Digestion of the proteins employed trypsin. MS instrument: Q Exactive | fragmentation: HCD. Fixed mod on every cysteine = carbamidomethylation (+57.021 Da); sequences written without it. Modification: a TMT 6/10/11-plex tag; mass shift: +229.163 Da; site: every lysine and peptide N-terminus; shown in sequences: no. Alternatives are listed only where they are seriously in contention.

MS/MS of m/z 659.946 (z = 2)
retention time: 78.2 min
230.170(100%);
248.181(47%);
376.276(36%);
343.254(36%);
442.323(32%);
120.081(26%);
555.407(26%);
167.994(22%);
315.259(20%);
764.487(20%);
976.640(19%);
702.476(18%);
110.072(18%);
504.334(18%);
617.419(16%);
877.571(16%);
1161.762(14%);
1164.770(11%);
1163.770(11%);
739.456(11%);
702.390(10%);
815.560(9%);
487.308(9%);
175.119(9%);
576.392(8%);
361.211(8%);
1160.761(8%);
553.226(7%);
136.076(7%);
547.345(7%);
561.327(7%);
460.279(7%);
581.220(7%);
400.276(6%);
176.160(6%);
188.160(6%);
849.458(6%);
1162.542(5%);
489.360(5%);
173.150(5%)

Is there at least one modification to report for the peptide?
The answer is no.

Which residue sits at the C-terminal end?
Residue: lysine (K).

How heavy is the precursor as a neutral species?
1317.877 Da; that is (m/z − 1.00728) times 2.

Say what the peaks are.
cleaved tag 230.170, y1 376.276, b1 343.254, b2 442.323, Imm-F 120.081, b3 555.407, a1 315.259, y4 764.487, y6 976.640, b4 702.476, y2 504.334, y3 617.419, y5 877.571, b5 815.560, y2-17 487.308

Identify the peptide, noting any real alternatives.
IVLFLQK
Match probability: 0.95

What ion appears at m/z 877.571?
m/z 877.571 is assigned as y5, that is, the last 5 residues (LFLQK), charge 1+.

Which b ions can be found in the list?
b1, b2, b3, b4 and b5.

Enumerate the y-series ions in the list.
y1, y2, y3, y4, y5 and y6.

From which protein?
Myosin 1D (A0A8C5BFA3), residues 695 to 701 (not unique: other genes encoding it, 19).